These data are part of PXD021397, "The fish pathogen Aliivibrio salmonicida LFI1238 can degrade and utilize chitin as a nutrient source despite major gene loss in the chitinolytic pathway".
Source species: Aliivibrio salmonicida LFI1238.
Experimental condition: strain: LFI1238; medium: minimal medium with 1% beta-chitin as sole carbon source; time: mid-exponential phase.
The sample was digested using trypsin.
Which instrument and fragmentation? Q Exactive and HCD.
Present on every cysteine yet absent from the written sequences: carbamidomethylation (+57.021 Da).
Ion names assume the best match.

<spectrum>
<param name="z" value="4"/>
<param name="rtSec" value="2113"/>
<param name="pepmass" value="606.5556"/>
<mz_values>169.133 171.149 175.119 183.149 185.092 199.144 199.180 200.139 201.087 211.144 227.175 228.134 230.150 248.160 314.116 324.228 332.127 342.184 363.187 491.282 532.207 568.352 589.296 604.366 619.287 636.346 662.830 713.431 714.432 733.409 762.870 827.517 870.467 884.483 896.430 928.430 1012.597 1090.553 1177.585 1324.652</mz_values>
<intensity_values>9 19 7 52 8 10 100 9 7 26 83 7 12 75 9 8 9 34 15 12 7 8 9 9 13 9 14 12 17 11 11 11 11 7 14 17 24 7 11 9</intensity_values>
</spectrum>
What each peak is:
183.15 → int PL-CO
185.09 → int PS
199.18 → a2
201.09 → int AE
211.14 → int PL
227.18 → b2
230.15 → y2-H2O
248.16 → y2
314.12 → int PSM(+15.99)-H2O
332.13 → int PSM(+15.99)
342.18 → int LMP
363.19 → y3
491.28 → y4
532.21 → int PSM(+15.99)AE
568.35 → b5
589.30 → y10^2
604.37 → y5
619.29 → y16^3
662.83 → y11^2
733.41 → y6
762.87 → y13^2
870.47 → y7
896.43 → y16-CH4SO^2
928.43 → y16^2
1090.55 → y9
1177.59 → y10
1324.65 → y11
Hits:
* LLMPLPSM(+15.99)AEFSGYHEIKDTK | 0.99
Modified residues: oxidation on M8 | Formula: C109H171N25O33S2 | Mass error: +0.8 ppm | Intensity explained: 80% | Bond coverage: 12 of 20 | Precursor neutral mass: 2422.193 Da | Order not fixed by the main ion series: M3-L5, P6-M8, A9-E10, G13-Y14, T20-K21